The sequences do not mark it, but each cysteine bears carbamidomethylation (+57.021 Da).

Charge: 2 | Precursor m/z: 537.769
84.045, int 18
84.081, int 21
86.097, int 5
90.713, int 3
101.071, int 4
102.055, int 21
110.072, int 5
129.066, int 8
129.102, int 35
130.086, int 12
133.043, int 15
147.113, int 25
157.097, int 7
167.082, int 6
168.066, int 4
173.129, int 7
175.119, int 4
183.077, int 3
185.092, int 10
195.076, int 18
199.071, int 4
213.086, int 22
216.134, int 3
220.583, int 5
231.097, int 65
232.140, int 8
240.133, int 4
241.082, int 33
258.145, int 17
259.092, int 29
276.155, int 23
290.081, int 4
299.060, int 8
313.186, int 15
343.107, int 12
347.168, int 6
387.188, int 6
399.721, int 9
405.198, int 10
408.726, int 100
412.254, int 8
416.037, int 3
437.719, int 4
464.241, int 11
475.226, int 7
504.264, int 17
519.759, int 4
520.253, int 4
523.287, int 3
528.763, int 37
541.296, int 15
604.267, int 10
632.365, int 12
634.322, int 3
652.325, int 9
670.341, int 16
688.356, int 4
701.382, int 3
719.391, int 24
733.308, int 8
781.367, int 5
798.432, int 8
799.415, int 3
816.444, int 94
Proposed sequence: EEPSKVEEK (confident)
PTMs: none
Bonds covered: 7 of 8
Measured neutral mass: 1073.523 Da
Specificity: one end was not made by the enzyme
Stretches of unproven order: none
Peak identities:
147.113 y1
276.155 y2
405.198 y3
504.264 y4
632.365 y5
719.391 y6
816.444 y7
408.726 y7^2+
259.092 b2
670.341 b6
129.102 y1-H2O
130.086 y1-NH3
258.145 y2-H2O
387.188 y3-H2O
701.382 y6-H2O
798.432 y7-H2O
799.415 y7-NH3
399.721 y7-H2O^2+
464.241 y8-H2O^2+
241.082 b2-H2O
652.325 b6-H2O
781.367 b7-H2O
102.055 a1
231.097 a2
528.763 p-H2O^2+
157.097 int PS-CO
167.082 int PS-H2O
185.092 int PS
216.134 int SK
313.186 int PSK
412.254 int PSKV
541.296 int PSKVE
84.045 immonium E-H2O
84.081 immonium K-NH3

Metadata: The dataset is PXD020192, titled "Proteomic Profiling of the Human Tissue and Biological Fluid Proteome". Source organism: Homo sapiens. Sample conditions: material: medulla oblongata; clinical group: normal. Enzyme used for proteolysis: trypsin. The spectra come from Q Exactive HF, and fragmentation was by HCD.